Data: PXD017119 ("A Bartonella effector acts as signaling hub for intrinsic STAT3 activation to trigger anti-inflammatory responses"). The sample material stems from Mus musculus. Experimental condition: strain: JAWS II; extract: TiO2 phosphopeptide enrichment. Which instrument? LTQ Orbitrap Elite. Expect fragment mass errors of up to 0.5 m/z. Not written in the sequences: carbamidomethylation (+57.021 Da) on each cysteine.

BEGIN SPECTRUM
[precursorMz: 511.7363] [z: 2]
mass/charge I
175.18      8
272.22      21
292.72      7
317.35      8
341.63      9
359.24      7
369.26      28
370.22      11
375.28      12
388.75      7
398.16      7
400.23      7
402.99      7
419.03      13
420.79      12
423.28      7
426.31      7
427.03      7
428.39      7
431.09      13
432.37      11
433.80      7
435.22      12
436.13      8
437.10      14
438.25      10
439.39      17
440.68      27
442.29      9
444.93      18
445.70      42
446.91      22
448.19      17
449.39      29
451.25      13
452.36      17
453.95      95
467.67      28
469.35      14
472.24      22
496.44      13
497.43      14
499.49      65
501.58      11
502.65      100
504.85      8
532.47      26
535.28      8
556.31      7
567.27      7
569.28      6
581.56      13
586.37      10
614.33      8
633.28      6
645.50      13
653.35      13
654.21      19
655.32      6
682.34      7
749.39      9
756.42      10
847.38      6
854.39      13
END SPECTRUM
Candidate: PASLSQS[Phospho]PR
Conf.: very likely, 90%
Other contenders: PASLS[Phospho]QSPR [long shot, 10%]
Modified residues: phosphorylation on S7; Mass error: -1.3 ppm; Share of listed intensity explained: 23%; Source protein: WD repeat-containing protein 91 (Wdr91, Q7TMQ7); Position in protein: 251-259; Protein's organism: Mus musculus; Observed mass: 1021.458 Da; Stretches of unproven order: P1-A2, S3-L4, S5-S7
Assigned peaks for the leading candidate: {"175.18": "y1", "272.22": "y2", "369.26": "b4", "469.35": "y4-H3PO4", "502.65": "parent-H2O++", "653.35": "b7-H3PO4", "654.21": "y5", "655.32": "y5 13C", "749.39": "y6-H2O", "756.42": "y7-H3PO4", "854.39": "y7"}